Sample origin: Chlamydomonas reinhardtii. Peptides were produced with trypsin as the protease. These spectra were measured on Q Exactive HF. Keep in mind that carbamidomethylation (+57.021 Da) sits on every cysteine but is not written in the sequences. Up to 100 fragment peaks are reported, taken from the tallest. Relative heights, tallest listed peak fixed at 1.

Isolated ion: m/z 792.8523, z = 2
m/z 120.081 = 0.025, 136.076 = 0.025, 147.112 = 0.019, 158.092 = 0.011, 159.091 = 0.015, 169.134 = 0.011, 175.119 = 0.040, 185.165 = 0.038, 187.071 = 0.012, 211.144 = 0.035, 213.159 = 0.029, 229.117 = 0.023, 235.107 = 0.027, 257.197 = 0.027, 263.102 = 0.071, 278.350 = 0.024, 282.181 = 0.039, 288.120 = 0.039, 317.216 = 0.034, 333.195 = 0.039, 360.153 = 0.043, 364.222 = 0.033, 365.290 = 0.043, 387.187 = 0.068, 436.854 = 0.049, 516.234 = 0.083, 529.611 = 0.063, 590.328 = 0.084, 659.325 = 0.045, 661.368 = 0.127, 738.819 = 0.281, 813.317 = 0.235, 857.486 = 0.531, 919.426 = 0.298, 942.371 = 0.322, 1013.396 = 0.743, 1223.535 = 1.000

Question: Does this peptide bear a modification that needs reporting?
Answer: No modifications to list.

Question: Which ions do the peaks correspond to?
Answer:
120.081 → immonium F
136.076 → immonium Y
158.092 → y1-NH3
175.119 → y1
211.144 → internal PL
235.107 → a2
263.102 → b2
282.181 → internal PLA
813.317 → y6
1013.396 → y8
1223.535 → y10

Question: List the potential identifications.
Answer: FDVPLAEACYEDR
Conf.: high, 99%

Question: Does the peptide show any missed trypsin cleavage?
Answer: Missed cleavages: none.

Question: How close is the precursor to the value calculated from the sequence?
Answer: With a calculated m/z of 792.8536, the error comes to -1.6 ppm.